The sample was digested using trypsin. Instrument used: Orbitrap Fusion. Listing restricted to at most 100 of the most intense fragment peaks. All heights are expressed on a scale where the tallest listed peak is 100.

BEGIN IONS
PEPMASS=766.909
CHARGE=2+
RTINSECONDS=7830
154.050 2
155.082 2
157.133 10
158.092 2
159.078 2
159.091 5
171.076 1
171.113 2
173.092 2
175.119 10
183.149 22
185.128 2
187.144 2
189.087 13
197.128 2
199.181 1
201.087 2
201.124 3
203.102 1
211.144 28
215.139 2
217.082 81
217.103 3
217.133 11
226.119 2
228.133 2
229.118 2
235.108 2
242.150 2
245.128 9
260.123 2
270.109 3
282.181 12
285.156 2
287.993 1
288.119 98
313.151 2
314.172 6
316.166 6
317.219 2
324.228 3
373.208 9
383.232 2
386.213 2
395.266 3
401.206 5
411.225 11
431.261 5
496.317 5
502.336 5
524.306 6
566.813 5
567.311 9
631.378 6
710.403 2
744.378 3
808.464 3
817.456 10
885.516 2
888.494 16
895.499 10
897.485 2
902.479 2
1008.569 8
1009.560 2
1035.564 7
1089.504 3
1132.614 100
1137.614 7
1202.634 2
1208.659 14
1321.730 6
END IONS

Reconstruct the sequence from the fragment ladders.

Precursor m/z 766.909 at 2+ works out to 1531.803 Da neutral mass.

y series, C-terminal end first, starting from the mass of water plus a proton (19.018):
y1 175.119: +156.101 = R
y? 502.336: +327.217 = residues not identified by this step
y? 631.378: +129.042 = E
y? 817.456: +186.078 = W
y? 888.494: +71.038 = A
y? 1035.564: +147.070 = F
y? 1132.614: +97.050 = P
From the final y ion to the whole peptide (MH+): 400.20 = residues not identified by this step

For the b series, read from the N-terminus and start from a proton (1.007):
b2 217.082: +216.075 = a gap (could be D + T, or E + S, in either order)
b3 288.119: +71.037 = A
b4 401.206: +113.087 = L/I

From these steps alone: [216.075]ALPFAWE[327.217]R. Each L may be isoleucine.

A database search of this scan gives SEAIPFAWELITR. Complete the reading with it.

216.075 = SE (calculated 216.075)
327.217 = LIT (calculated 327.216)
Calculated mass 1531.803 Da; observed 1531.803 Da.

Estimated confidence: near certain
Ions assigned: y1 175.12; y4 502.34; y5 631.38; y6 817.46; y7 888.49; y8 1035.56; y9 1132.61; y9 2+ 566.81; b2 217.08; b3 288.12; b4 401.21; y1-NH3 158.09; b3-H2O 270.11; a2 189.09; a3 260.12; a4 373.21; int(AI-CO) 157.13; int(EA-CO) 173.09; int(AI) 185.13; int(IT-CO) 187.14; int(IT-H2O) 197.13; int(EA) 201.09; int(IT) 215.14; int(PF-CO) 217.13; int(PF) 245.13; int(AIP) 282.18; int(EAI) 314.17; int(PFA) 316.17; int(EAIP) 411.23; imm W 159.09
Probable co-eluting peptide: LPLAEISTYLNGLK, 2+, precursor 766.44. Ions: b2 211.14; y3 317.22; b3 324.23; b4 395.27; y4 431.26; b5 524.31; y9 1008.57; y10 1137.61; y11 1208.66; y12 1321.73